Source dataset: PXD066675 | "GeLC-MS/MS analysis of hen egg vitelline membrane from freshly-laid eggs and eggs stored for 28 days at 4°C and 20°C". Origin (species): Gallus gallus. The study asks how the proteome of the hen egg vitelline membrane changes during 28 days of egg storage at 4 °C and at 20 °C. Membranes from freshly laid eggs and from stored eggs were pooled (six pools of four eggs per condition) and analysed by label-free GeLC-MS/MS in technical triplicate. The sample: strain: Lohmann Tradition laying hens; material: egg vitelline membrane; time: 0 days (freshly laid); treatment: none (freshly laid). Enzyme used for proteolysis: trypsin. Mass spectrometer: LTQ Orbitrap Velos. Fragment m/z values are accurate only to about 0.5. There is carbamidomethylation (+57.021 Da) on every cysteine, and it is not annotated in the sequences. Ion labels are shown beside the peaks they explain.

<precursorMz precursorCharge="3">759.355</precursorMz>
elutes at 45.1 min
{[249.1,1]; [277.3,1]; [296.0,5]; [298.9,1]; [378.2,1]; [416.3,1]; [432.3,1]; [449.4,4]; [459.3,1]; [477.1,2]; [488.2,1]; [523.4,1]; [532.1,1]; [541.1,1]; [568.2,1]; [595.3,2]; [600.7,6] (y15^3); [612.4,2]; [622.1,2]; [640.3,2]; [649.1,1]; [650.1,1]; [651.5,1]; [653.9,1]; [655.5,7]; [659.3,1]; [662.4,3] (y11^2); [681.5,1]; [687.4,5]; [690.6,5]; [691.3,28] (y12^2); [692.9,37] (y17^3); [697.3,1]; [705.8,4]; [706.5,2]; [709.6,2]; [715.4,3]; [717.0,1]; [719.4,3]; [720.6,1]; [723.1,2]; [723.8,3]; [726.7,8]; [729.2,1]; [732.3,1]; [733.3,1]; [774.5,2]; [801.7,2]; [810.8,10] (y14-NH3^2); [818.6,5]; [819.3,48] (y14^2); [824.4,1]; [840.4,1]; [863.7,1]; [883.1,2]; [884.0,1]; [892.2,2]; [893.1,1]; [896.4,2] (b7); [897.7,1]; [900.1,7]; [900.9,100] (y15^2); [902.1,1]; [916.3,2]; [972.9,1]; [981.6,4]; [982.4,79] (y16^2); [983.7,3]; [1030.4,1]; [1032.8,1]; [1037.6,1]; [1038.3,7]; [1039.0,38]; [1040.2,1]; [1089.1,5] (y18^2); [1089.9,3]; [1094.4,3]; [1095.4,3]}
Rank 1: VTLYYQQGCTSALNCGRER
Posterior probability: 0.90
PTMs: only the fixed ones | Molecular formula: C94H150N30O32S2 | Monoisotopic mass: 2275.0474 Da | Intensity explained: 63% | Taxon: Gallus gallus | Residues whose order the peaks leave open: C9-R19